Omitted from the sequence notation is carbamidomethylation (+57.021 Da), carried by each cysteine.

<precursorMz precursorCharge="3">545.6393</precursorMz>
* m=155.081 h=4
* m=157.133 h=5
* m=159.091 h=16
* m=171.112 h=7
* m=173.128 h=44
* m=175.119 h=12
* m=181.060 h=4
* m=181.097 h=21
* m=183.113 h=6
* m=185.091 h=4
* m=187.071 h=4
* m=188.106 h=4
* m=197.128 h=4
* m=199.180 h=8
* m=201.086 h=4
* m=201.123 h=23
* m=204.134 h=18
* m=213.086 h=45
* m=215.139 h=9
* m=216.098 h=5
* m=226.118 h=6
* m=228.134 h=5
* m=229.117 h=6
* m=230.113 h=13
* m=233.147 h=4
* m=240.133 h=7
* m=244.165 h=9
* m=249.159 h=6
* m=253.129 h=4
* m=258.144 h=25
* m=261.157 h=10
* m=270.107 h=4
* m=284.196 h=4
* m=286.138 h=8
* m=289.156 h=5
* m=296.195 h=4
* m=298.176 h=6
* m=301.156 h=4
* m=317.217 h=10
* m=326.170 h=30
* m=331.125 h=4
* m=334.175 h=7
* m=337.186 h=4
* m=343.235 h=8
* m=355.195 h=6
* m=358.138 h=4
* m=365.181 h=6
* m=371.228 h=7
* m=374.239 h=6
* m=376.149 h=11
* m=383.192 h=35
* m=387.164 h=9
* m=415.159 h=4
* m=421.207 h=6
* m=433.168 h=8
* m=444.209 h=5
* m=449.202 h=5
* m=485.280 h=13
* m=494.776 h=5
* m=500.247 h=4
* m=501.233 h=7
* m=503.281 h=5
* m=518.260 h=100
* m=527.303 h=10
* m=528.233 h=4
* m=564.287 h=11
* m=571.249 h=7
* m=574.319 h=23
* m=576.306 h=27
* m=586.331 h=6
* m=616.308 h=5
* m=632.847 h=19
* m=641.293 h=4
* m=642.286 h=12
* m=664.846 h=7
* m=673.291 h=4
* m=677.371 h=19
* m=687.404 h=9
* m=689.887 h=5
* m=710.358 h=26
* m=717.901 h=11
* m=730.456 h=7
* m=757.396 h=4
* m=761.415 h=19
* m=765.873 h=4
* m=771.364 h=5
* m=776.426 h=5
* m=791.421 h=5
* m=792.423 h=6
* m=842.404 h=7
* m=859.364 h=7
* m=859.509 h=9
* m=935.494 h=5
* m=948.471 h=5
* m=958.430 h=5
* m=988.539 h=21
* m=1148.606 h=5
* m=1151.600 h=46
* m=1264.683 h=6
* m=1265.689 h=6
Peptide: no reliable match
Observed mass: 1633.896 Da

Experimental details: Biological source: Nicotiana benthamiana. Sample details: material: leaf; treatment: AZD-8055 (TOR inhibitor); dose: 10 µM. Digestion was done with trypsin. Measured on Q Exactive (HCD).